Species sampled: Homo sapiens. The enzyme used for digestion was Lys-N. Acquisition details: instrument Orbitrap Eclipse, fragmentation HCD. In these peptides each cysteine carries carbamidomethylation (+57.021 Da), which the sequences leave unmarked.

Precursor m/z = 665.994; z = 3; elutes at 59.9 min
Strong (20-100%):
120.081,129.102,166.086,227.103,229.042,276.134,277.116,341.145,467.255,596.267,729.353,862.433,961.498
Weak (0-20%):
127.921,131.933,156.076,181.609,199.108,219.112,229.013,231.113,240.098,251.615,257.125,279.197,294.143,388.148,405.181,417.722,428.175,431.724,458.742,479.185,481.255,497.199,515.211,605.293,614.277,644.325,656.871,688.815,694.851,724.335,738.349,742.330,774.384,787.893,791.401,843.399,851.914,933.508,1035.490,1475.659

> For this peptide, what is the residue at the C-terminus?
F, phenylalanine.

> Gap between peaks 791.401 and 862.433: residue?
The residue matching the gap of 71.032 is alanine (A), residue mass 71.037.

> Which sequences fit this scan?
KEKEEFAVPENSSVQQF
Probability: 99%

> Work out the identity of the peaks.
- 120.081: Imm-F
- 166.086: y1
- 199.108: internal-PE-CO
- 219.112: internal-FA
- 227.103: internal-PE
- 257.125: internal-QQ
- 276.134: y2-H2O
- 277.116: y2-NH3
- 294.143: y2
- 341.145: internal-PEN
- 405.181: y3-NH3
- 431.724: b7++
- 481.255: b8++
- 515.211: internal-PENSS
- 614.277: internal-PENSSV
- 644.325: b5
- 694.851: b12++
- 729.353: b13-H2O++
- 738.349: b13++
- 787.893: b14++
- 791.401: b6
- 843.399: b15-NH3++
- 851.914: b15++
- 862.433: b7
- 933.508: a8
- 961.498: b8
- 1035.490: y9

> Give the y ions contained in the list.
y1, y2 and y9.

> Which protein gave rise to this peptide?
Ubiquilin-1 (UBQLN1, Q9UMX0), residues 45 to 61 (other genes whose proteins hold it: 1).

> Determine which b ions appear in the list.
b5, b6, b7, b8, b12, b13, b14 and b15.

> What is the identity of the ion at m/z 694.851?
The peak at m/z 694.851 comes from b12++, that is, the first 12 residues (KEKEEFAVPENS), charge 2+.